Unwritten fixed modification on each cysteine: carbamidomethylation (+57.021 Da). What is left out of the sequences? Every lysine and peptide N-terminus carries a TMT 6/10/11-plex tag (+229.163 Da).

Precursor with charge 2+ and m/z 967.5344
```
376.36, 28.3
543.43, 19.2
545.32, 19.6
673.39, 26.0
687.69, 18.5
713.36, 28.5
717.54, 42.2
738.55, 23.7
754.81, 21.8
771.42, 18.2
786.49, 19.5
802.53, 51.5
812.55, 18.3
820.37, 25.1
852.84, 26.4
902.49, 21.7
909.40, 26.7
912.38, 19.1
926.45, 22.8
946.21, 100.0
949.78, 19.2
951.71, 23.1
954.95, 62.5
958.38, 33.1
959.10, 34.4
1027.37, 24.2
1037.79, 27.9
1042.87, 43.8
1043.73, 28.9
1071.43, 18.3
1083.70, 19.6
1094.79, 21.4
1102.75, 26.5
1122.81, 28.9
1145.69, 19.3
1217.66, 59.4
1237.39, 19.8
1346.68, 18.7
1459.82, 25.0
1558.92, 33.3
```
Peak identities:
376.36	y1 +K
717.54	y4 +EIV
543.43	b3 +ALE
771.42	b5 +NN
902.49	b6 +M
1102.75	b8 +SL
1217.66	b9 +D
1346.68	b10 +E
1459.82	b11 +I
1558.92	b12 +V
1145.69	y8-H2O
958.38	precursor-H2O(2+)
First choice: ALENNMSLDEIVK, probability 0.99
Mods: only the fixed ones
Chemical formula: C78[13C]8H146N18[15N]2O27S
Mass error: -2.8 ppm
Bonds covered: 8 of 12
Protein match: Carbamoyl-phosphate synthase [ammonia], mitochondrial (Cps1, P07756)
Location: 857-869
Organism: Rattus norvegicus
Order not fixed by the main ion series: A1-E3, S7-L8

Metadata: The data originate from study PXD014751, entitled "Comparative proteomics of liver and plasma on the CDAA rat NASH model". In terms of species, the sample is from Rattus norvegicus. Experimental condition: strain: Han Wistar (RjHan:WI); time: 12 weeks on diet; diet: CDAA and CSAA animals mixed in one TMT plex. The digest was prepared with trypsin. Data were collected with CID fragmentation on Orbitrap Fusion Lumos. Fragment tolerance: 0.5 m/z.